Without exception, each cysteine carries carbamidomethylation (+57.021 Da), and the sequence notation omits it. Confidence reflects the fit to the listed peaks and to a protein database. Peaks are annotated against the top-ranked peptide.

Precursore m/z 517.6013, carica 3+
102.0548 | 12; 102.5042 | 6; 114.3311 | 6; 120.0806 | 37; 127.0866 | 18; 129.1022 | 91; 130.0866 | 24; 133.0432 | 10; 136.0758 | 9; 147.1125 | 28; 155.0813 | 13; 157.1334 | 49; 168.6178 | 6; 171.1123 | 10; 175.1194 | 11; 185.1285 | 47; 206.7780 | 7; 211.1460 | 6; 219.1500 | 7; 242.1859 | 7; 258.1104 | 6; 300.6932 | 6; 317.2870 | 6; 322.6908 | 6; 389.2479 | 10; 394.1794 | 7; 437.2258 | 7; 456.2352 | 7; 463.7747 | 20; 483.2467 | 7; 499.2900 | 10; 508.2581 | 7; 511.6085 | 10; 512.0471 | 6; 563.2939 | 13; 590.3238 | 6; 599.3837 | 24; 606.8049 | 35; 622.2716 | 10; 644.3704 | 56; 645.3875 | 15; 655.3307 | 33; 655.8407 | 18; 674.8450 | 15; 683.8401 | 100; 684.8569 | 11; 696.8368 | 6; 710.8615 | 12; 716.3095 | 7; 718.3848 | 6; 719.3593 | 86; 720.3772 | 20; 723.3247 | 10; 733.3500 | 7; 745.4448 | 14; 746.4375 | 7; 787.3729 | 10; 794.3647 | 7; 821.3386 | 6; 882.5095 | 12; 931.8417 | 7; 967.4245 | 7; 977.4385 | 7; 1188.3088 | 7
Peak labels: 102.0548 = imm. E | 127.0866 = internal GP-CO | 155.0813 = internal GP | 157.1334 = a2 | 175.1194 = y1 | 185.1285 = b2 | 322.6908 = y6++ | 389.2479 = y3 | 437.2258 = y13+++ | 563.2939 = y11++ | 606.8049 = y12++ | 644.3704 = y6 | 655.3307 = y13++ | 683.8401 = y14++ | 719.3593 = y15++
Leading candidate: LAGPSGGEHTPASLTR - near certain
Precursor error: -1.8 ppm
Neutral mass: 1549.782 Da
Order not fixed by the main ion series: G6-T10, P11-S13, L14-T15

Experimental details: Sample origin: Homo sapiens. Digestion enzyme: trypsin. Fragmentation mode: HCD.